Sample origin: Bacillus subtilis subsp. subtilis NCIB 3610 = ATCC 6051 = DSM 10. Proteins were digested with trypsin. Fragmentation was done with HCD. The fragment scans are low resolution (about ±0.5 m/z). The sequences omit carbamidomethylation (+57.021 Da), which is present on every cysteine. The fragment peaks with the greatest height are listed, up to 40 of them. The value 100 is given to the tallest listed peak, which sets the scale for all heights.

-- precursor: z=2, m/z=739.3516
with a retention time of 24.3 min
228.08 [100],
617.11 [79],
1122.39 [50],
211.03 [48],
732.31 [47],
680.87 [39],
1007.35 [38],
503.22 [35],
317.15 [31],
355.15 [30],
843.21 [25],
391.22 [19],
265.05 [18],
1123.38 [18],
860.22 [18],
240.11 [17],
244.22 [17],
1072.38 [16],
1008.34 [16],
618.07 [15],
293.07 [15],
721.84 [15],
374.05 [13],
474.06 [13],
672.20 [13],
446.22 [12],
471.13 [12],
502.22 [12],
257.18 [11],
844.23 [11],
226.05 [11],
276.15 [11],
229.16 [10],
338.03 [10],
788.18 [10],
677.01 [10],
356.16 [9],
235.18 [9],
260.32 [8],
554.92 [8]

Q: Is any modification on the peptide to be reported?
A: No, none.

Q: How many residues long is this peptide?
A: It contains 13 residues.

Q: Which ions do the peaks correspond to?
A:
211.03 b2-NH3
228.08 b2
317.15 y3
338.03 b3-H2O
446.22 y4
471.13 b4
503.22 y5
617.11 y6
618.07 y6 iso1
680.87 y12-H2O 2+
732.31 y7
843.21 b7-H2O
860.22 y8
1007.35 y9
1008.34 y9 iso1
1122.39 y10
1123.38 y10 iso1

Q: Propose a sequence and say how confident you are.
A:
1. VQQDFQDNGEGIK - 0.99

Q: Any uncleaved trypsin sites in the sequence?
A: Missed cleavages: none.